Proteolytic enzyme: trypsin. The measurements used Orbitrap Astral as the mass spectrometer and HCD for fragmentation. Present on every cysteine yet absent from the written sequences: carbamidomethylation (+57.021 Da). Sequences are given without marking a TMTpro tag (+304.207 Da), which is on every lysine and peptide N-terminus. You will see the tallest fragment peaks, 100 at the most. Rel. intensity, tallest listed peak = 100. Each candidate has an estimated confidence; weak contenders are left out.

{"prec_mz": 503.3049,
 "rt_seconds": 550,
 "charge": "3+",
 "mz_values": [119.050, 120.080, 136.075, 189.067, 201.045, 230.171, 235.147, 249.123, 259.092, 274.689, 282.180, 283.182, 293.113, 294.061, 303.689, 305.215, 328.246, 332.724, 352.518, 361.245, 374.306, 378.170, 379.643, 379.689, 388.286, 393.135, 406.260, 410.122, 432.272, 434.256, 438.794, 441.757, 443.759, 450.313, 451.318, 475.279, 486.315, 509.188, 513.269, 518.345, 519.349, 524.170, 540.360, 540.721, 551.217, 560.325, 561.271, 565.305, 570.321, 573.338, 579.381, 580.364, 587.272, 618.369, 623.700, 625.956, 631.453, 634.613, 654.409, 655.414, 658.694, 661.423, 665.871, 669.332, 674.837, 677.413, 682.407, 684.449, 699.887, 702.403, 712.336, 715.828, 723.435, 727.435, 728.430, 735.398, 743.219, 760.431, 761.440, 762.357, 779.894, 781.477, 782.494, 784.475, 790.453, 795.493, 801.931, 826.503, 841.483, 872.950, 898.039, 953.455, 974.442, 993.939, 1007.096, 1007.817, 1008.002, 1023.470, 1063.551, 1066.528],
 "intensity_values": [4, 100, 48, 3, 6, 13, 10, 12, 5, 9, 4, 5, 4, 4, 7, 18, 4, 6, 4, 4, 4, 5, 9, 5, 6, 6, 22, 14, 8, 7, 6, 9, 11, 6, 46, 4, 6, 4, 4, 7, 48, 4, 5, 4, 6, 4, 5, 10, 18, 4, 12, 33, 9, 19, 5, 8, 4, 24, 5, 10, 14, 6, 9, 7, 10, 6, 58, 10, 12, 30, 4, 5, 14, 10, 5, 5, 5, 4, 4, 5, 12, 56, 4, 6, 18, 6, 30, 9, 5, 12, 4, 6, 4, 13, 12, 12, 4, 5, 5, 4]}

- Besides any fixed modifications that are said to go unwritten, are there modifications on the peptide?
  No, nothing to report.

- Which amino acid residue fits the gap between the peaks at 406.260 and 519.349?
  Here the gap is 113.089, a match for leucine or isoleucine (L/I) with its residue mass of 113.084.

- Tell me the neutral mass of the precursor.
  In daltons, 1506.893, from (m/z − 1.00728) × 3.

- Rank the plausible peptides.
  TLYVFEK [very strong]

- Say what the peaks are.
  120.080 -> immonium F | 682.407 -> b3 | 781.477 -> b4 | 519.349 -> b2 | 136.075 -> immonium Y | 451.318 -> y1 | 580.364 -> y2 | 406.260 -> b1 | 305.215 -> cleaved tag | 727.435 -> y3 | 826.503 -> y4 | 654.409 -> a3

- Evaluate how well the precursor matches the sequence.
  A theoretical m/z of 503.3054 puts the error at -1.0 ppm.

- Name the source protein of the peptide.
  Myelin protein P0 (MPZ, P25189), residues 143 to 149.

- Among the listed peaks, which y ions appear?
  y1, y2, y3 and y4.